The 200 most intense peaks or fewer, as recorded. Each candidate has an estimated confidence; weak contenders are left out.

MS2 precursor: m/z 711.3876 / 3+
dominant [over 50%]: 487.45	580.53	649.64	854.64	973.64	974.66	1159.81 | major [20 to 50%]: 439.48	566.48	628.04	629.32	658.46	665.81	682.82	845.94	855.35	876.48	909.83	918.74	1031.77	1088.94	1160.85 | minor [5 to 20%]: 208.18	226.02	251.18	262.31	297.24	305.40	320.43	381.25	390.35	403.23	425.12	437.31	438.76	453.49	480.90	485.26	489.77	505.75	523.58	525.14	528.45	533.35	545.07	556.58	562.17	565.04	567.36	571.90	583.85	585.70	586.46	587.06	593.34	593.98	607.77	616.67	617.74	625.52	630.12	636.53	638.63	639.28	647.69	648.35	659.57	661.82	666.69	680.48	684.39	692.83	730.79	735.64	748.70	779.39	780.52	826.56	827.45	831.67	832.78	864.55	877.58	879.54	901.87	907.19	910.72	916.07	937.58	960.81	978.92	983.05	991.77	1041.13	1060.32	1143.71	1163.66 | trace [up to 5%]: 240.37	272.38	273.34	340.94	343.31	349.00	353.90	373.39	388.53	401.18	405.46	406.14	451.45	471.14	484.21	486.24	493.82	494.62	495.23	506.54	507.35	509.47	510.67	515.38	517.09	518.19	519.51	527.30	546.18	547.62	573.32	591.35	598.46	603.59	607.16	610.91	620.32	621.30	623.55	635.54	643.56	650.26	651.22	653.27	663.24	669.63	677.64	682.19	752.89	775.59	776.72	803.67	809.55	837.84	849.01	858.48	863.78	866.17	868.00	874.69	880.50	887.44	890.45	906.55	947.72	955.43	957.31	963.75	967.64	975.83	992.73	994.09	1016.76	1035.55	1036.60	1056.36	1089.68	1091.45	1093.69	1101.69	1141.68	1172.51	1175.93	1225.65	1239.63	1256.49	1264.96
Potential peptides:
1. APQQGRPPQAQPPPGPGPAGVK, 99%
Chemical formula: C94H150N30O27; Precursor mass error: +5.8 ppm; Share of listed intensity explained: 35%; Backbone bonds with an ion: 11 of 21; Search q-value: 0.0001; Organism: Bos taurus; Observed mass: 2131.141 Da; Residues whose order the peaks leave open: A1-Q3, G5-R6, P8-Q9, P13-G15, P18-K22
Fragment ions:
297.24,b3
453.49,y5-H2O
480.90,b9++
487.45,y11++
528.45,y6
580.53,b11++
587.06,y13++
625.52,y7
629.32,b12++
638.63,b6
735.64,b7
831.67,b17++
854.64,y18++
876.48,y10
877.58,y10 iso1
918.74,y19++
960.81,b9
973.64,y11
1031.77,b10
1101.69,y12
1159.81,b11
1160.85,b11 iso1

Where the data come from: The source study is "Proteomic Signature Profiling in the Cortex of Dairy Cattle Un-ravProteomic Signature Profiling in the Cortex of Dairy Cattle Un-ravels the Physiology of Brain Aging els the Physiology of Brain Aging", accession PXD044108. The biological source of the sample is Bos taurus. Sample conditions: material: brain cortex; health: healthy; treatment: adult (7-12 years). Proteins were cut into peptides with trypsin. Instrument used: LTQ Orbitrap. Fragmentation used: CID. Fragment masses are of low resolution, good to about 0.5 m/z.